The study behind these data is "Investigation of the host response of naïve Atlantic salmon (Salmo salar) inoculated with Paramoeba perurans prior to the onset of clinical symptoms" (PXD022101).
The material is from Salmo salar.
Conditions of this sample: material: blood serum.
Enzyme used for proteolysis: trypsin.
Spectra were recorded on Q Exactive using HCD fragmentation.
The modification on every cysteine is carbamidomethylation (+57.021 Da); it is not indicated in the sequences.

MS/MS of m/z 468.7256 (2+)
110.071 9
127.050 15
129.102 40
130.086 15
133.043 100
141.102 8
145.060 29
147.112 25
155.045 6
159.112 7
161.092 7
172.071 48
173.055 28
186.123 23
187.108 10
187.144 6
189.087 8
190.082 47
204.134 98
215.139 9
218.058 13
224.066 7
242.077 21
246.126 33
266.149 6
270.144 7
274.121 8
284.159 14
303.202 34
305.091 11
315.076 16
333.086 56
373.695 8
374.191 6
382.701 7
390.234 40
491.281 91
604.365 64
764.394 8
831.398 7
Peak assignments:
mz,ion
147.112,y1 +K
204.134,y2 +G
303.202,y3 +V
390.234,y4 +S
491.281,y5 +T
604.365,y6 +I
764.394,y7 +C
382.701,y7^2
173.055,b2 +DG
333.086,b3 +C
129.102,y1-H2O
130.086,y1-NH3
186.123,y2-H2O
187.108,y2-NH3
373.695,y7-H2O^2
374.191,y7-NH3^2
155.045,b2-H2O
315.076,b3-H2O
145.060,a2
305.091,a3
161.092,int(TS-CO)
187.144,int(IT-CO)
189.087,int(TS)
215.139,int(IT)
218.058,int(GC)
246.126,int(CI-CO)
274.121,int(CI)
133.043,imm. C(cam)
First choice: DGCITSVGK
Assignment confidence: confident, 99%
Modified residues: only the fixed ones; Formula: C37H65N11O15S; Taxon: Salmo salar; Neutral mass: 935.437 Da; Order not shown by the fragments: D1-G2